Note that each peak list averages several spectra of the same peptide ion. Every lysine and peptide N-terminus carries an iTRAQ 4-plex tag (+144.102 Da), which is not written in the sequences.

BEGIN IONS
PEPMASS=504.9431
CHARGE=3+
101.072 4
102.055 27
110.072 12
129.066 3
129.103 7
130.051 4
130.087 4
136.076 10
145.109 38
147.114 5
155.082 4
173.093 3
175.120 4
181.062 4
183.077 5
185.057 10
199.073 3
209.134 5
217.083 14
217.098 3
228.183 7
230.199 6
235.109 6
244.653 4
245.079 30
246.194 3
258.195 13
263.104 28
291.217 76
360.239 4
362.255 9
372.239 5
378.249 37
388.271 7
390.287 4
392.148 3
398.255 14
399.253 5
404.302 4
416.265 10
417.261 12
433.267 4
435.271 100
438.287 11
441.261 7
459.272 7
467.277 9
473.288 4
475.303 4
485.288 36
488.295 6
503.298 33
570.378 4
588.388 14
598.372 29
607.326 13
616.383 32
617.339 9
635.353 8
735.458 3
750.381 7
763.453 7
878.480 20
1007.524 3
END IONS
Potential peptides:
1. IGTSLFDEAGSK (confidence 99%)
Formula: C61[13C]6H109N15[15N]2O22; Theoretical neutral mass: 1511.8075 Da; Share of listed intensity explained: 80%; Backbone bonds with an ion: 10 of 11; Species: Plasmodium falciparum
Fragment ions: int AG-CO at 101.07 | imm E at 102.06 | int AG at 129.07 | intact tag at 145.11 | y3-H2O++ at 209.13 | int DE-CO at 217.08 | a1 at 230.20 | int FD-CO at 235.11 | y4-H2O++ at 244.65 | int DE at 245.08 | b1 at 258.20 | int FD at 263.10 | y1 at 291.22 | y2-H2O at 360.24 | y2 at 378.25 | a3 at 388.27 | int FDE at 392.15 | b3-H2O at 398.26 | b3-H2O isotope at 399.25 | b3 at 416.27 | y3-H2O at 417.26 | y3 at 435.27 | a4 at 475.30 | b4-H2O at 485.29 | y4-H2O at 488.30 | b4 at 503.30 | a5 at 588.39 | b5-H2O at 598.37 | b5 at 616.38 | y5-H2O at 617.34 | y5 at 635.35 | a6 at 735.46 | y6 at 750.38 | b6 at 763.45 | b7 at 878.48 | b8 at 1007.52

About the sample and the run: Organism of origin: Plasmodium falciparum. Tandem mass spectra were obtained by HCD.